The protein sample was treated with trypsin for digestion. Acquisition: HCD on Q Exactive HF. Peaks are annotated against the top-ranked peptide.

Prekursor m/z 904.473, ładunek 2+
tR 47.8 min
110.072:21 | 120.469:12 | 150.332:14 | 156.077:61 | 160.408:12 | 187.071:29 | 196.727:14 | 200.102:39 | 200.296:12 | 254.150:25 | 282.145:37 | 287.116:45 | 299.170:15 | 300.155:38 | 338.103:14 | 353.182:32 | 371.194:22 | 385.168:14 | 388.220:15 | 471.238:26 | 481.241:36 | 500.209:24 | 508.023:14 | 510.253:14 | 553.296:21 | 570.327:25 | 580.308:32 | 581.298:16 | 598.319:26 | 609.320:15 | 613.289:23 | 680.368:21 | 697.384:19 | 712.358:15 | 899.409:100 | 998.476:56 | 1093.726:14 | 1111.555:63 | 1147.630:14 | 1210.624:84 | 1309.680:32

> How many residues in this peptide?
17 amino acid residues.

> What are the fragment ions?
| m/z | ion |
|---|---|
| 899.409 | y8 |
| 1210.624 | y11 |
| 1111.555 | y10 |
| 156.077 | y1 |
| 998.476 | y9 |
| 287.116 | y2 |
| 200.102 | int(AQ) |
| 300.155 | b3 |
| 282.145 | b3-H2O |
| 481.241 | b5-H2O |
| 353.182 | b4-H2O |
| 580.308 | b6-H2O |
| 187.071 | b2 |
| 598.319 | b6 |
| 471.238 | y4 |
| 570.327 | a6 |
| 371.194 | b4 |
| 110.072 | imm. H |
| 697.384 | b7 |
| 581.298 | b6-NH3 |
| 299.170 | int(AQV) |

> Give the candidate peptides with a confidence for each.
EGLAQVVLVGNQEAIMH [secure, 99%]

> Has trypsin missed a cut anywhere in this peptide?
No, none.